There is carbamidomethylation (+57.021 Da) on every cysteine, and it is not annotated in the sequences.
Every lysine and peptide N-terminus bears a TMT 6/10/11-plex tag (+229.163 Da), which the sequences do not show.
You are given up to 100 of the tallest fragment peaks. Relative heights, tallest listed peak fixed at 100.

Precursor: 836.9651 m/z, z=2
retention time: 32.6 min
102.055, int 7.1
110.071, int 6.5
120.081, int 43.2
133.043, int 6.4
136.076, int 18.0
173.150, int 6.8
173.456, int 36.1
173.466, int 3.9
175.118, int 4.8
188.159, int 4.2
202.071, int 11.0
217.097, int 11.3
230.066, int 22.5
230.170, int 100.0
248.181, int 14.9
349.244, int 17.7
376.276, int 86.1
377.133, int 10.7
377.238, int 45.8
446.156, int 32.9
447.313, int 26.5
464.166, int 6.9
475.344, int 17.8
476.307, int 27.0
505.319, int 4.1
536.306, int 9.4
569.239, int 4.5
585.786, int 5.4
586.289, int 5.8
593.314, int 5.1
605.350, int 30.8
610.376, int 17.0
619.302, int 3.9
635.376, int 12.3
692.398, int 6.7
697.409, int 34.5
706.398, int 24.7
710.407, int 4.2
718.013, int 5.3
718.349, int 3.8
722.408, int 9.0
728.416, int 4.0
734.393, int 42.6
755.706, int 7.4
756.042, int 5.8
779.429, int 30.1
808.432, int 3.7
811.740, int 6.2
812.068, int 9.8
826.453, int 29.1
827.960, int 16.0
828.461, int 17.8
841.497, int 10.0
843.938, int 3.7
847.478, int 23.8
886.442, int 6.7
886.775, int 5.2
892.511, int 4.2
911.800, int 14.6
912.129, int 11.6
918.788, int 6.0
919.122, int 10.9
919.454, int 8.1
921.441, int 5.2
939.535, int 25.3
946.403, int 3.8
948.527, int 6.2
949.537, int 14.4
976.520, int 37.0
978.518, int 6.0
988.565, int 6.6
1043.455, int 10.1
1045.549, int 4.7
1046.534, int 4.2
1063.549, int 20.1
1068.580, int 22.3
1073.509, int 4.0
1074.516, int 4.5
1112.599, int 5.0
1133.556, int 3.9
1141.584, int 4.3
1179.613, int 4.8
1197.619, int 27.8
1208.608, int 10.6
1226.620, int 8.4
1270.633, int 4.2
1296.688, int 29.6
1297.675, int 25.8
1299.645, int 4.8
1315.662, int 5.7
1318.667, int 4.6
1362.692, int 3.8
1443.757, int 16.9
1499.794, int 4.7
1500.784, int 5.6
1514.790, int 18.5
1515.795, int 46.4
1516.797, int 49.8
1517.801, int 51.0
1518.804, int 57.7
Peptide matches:
* FVEELESYAK (very strong)
PTMs: only the fixed ones
Molecular formula: C72[13C]8H123N13[15N]2O23
Calculated monoisotopic mass: 1671.9125 Da
Precursor mass error: +1.9 ppm
Protein match: Dynein axonemal heavy chain 7 (DNAH7, Q8WXX0)
Taxon: Homo sapiens
Precursor neutral mass: 1671.916 Da
Marked peaks: 376.276 is y1, 447.313 is y2, 610.376 is y3, 697.409 is y4, 826.453 is y5, 939.535 is y6, 1068.580 is y7, 1197.619 is y8, 1296.688 is y9, 377.238 is b1, 476.307 is b2, 605.350 is b3, 734.393 is b4, 847.478 is b5, 976.520 is b6, 1063.549 is b7, 1226.620 is b8, 1179.613 is y8-H2O, 1045.549 is b7-H2O, 1208.608 is b8-H2O, 349.244 is a1, 706.398 is a4, 948.527 is a6, 827.960 is precursor-H2O 2+, 102.055 is imm. E, 120.081 is imm. F, 136.076 is imm. Y, 230.170 is whole tag, 828.461 is precursor-H2O 2+ M+1

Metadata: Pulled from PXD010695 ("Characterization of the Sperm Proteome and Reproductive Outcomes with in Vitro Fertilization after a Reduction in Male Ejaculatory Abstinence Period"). Biological source: Homo sapiens. The sample: material: sperm from semen; clinical group: normal. The peptides result from digestion with trypsin. The fragmentation method was HCD, and the measurements were made on Orbitrap Fusion.